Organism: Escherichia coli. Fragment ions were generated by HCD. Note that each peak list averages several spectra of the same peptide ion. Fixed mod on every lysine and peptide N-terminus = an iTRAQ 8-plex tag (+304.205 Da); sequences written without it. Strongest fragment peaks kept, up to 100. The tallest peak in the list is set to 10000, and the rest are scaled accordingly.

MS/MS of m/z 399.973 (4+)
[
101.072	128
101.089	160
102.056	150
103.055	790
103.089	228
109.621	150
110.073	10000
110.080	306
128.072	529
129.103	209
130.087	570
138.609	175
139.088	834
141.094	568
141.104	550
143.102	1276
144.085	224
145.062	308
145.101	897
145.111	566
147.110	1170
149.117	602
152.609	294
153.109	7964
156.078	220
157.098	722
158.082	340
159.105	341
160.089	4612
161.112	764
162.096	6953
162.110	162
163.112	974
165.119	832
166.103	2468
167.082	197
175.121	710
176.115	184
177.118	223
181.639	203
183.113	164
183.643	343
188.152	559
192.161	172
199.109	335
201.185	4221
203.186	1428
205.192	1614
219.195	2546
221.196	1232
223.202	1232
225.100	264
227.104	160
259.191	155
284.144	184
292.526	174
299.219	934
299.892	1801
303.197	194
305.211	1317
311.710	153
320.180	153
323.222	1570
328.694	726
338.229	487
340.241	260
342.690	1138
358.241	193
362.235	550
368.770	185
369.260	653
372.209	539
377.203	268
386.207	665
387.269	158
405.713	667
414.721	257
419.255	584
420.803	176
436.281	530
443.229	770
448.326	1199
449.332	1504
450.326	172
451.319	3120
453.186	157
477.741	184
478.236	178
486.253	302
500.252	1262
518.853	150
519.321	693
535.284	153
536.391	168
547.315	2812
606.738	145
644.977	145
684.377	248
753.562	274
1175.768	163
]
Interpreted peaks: y1 (451.32) | b1 (362.24) | b2 (419.26) | b3 (547.32) | b4 (684.38) | b4^2+ (342.69) | b5^2+ (386.21) | b6^2+ (414.72) | b7^2+ (443.23) | b8^2+ (500.25) | b5-H2O^2+ (377.20) | b6-H2O^2+ (405.71) | a3 (519.32) | imm. Q (101.07) | imm. H (110.07) | whole tag (305.21)
Best hit: GGQHSGGNFK (0.99)
PTMs: only the fixed ones | Formula: C55[13C]14H109N21[15N]2O20 | Calculated mass: 1595.8630 Da | Share of listed intensity explained: 27% | Bond coverage: 9 of 9